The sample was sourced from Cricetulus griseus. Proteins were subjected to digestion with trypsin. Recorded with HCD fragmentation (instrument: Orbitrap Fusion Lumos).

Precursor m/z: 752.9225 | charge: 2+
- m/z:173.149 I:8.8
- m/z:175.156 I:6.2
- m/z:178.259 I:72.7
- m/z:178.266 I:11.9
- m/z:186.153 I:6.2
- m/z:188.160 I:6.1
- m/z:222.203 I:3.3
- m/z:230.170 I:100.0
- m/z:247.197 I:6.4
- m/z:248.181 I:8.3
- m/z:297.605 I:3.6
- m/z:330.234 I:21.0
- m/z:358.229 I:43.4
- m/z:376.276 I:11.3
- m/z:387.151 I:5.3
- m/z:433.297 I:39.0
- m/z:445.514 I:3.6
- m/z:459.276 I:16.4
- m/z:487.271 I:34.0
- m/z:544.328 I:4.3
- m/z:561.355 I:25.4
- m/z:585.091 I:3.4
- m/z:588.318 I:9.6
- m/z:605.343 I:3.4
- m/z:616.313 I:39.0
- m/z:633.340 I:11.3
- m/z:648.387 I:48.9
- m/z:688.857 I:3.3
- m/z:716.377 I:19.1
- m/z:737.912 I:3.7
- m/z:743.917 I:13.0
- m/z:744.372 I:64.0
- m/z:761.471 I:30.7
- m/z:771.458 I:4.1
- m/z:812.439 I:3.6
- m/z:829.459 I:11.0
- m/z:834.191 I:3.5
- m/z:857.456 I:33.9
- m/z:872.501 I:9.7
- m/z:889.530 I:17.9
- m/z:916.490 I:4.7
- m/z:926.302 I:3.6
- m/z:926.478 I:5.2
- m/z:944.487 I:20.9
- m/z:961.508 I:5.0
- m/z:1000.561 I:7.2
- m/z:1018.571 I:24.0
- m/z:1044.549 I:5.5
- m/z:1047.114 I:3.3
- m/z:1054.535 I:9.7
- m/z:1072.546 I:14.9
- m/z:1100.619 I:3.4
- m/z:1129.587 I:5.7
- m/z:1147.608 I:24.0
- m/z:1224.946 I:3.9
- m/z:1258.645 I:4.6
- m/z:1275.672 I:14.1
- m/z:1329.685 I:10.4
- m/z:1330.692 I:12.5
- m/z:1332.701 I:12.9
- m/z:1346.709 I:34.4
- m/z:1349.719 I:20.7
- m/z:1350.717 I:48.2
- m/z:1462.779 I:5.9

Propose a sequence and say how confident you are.
[TMT6plex]-QEEQLSQGK[TMT6plex] (prob. 99%)

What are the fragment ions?
230.17 (intact tag) | 744.37 (b4) | 648.39 (y4) | 358.23 (b1) | 433.30 (y2) | 616.31 (b3) | 487.27 (b2) | 857.46 (b5) | 761.47 (y5) | 561.36 (y3) | 1018.57 (y7) | 1147.61 (y8) | 330.23 (a1) | 944.49 (b6) | 716.38 (a4) | 889.53 (y6) | 459.28 (a2) | 1072.55 (b7) | 743.92 (p-H2O^2) | 376.28 (y1) | 829.46 (a5) | 872.50 (y6-NH3) | 1054.54 (b7-H2O) | 588.32 (a3) | 1000.56 (y7-H2O) | 1044.55 (a7) | 387.15 (internal-EEQ) | 926.48 (b6-H2O) | 916.49 (a6) | 544.33 (y3-NH3)

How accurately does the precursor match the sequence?
We calculate m/z 752.9222, so the error is +0.4 ppm.

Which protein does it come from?
AP-4 complex subunit epsilon (A0A8C2MY12), residues 646 to 654 (shared; other genes: 2).

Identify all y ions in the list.
y1, y2, y3, y4, y5, y6, y7 and y8.